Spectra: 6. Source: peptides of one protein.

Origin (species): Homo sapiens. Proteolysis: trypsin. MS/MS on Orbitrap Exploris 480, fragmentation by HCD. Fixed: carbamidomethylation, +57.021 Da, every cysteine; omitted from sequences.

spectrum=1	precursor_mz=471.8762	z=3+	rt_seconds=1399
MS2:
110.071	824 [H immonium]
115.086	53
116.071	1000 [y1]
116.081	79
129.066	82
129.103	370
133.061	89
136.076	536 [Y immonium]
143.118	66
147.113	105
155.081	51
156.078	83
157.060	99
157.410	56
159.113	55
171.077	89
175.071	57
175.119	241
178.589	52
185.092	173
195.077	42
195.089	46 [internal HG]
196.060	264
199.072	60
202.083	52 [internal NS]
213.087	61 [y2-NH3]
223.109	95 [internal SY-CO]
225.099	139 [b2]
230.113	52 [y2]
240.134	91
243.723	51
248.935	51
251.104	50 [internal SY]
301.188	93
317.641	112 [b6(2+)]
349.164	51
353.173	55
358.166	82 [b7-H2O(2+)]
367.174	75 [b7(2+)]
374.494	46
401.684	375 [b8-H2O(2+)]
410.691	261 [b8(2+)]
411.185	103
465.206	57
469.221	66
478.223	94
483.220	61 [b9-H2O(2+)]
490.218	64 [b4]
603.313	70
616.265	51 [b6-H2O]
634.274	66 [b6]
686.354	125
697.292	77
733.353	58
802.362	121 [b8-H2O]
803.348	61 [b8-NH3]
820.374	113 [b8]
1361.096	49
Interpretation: HSQHGSVSYNSNP, 0.99

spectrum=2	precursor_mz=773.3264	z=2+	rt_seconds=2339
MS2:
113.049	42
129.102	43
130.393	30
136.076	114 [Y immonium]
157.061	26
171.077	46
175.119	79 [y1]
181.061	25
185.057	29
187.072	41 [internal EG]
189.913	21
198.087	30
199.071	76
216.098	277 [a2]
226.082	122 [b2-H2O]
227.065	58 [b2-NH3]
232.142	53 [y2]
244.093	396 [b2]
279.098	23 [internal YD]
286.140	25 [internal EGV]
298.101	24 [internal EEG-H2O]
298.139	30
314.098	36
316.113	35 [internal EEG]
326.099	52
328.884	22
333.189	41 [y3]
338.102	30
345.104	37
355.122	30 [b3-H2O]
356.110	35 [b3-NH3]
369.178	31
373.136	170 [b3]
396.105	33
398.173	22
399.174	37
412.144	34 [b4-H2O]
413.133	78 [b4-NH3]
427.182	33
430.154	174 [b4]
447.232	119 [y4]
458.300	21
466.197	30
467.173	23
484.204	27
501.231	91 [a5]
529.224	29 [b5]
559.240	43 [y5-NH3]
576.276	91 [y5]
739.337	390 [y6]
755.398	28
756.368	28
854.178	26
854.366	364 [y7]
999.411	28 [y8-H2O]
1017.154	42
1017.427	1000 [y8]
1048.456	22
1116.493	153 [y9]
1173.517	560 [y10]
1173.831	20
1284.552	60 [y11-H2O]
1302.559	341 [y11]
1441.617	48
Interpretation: NEEGVYDYENTGR, 0.99

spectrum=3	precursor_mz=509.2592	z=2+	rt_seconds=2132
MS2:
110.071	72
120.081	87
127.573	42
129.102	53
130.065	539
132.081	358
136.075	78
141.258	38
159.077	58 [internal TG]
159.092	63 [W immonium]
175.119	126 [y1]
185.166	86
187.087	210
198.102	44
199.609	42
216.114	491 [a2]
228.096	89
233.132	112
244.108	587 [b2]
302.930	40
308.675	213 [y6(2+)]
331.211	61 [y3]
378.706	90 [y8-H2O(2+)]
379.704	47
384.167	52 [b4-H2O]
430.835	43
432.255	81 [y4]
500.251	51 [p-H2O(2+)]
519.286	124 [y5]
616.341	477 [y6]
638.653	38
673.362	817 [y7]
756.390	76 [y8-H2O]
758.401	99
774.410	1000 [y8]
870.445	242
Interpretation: GWTGPSTGVR, 0.99

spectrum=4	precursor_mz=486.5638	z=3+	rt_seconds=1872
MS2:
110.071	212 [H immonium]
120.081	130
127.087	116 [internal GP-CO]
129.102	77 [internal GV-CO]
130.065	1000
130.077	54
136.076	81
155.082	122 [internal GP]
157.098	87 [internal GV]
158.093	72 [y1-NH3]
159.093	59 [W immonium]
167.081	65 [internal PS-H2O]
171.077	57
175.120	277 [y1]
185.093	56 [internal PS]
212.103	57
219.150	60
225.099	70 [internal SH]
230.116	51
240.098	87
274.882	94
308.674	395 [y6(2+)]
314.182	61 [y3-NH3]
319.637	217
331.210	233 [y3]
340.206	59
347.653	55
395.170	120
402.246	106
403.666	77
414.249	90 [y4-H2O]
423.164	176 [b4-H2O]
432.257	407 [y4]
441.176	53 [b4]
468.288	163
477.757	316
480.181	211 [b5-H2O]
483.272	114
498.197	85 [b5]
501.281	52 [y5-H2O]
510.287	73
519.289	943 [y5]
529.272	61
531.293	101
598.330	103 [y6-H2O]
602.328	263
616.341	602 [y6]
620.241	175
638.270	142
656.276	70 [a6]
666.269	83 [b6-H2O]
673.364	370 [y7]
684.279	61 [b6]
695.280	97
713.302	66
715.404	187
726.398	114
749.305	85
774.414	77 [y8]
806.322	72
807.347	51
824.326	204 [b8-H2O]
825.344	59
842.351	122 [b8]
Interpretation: ESSHGWTGPSTGVR, 0.99

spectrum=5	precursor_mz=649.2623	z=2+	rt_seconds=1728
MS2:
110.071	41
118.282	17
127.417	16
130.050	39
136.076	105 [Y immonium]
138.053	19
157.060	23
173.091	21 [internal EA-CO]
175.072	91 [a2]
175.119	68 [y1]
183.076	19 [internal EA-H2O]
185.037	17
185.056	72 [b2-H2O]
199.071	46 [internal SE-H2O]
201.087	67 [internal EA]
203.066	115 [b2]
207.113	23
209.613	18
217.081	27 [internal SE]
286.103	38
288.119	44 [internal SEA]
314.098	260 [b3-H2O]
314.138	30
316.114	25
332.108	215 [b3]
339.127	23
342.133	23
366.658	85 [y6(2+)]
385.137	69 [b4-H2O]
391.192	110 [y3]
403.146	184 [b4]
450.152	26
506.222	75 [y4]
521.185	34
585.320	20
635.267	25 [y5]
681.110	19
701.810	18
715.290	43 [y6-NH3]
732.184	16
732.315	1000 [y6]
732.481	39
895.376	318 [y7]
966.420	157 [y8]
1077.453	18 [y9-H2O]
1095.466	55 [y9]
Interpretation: DSEAYPEDSER, 0.99

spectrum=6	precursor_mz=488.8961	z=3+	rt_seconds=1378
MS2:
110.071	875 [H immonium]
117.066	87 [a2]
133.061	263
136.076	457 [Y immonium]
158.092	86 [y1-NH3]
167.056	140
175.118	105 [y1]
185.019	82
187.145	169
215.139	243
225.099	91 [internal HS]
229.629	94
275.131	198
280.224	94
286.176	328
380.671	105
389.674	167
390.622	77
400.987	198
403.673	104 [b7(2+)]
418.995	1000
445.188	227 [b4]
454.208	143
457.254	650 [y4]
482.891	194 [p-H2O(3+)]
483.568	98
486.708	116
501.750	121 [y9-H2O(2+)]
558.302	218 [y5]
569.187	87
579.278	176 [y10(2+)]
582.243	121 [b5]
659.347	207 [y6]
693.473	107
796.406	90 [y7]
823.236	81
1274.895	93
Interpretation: SGYHHSHTTPQGR, 0.99

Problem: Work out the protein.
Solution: Filaggrin (FLG, P20930).